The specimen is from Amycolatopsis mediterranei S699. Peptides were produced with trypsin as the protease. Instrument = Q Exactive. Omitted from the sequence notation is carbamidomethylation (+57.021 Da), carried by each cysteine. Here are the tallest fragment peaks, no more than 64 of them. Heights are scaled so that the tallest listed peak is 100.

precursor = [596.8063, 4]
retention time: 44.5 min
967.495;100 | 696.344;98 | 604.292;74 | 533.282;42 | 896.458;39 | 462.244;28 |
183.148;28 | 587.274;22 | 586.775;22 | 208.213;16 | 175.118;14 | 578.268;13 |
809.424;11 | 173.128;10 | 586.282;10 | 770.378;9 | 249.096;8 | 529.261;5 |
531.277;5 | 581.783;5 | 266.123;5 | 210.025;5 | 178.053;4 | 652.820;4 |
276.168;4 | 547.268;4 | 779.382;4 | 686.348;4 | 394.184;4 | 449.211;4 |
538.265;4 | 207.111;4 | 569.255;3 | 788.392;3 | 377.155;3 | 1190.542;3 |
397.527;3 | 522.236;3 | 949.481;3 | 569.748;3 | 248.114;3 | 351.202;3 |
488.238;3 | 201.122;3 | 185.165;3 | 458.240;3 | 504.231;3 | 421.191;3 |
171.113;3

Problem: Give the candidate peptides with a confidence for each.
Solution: QHQQGKPTSTNPIASIYAWTR [very strong, 99%]

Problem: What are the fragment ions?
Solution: internal SI-CO (173.128), y1 (175.118), internal SI (201.122), b2-H2O (248.114), b2-NH3 (249.096), b2 (266.123), y2 (276.168), b3-NH3 (377.155), b3 (394.184), y3 (462.244), b9-NH3^2 (488.238), b4-H2O (504.231), b4 (522.236), y4 (533.282), b10-H2O^2 (538.265), b10^2 (547.268), b11^2 (604.292), b12^2 (652.820), y5 (696.344), b15-H2O^2 (779.382), b15^2 (788.392), y6 (809.424), y7 (896.458), y8-H2O (949.481), y8 (967.495), b11-NH3 (1190.542)

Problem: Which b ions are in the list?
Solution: b2, b3, b4, b10, b11, b12 and b15.

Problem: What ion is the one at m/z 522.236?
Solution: The peak at m/z 522.236 is b4: the first 4 residues (QHQQ), charge 1+.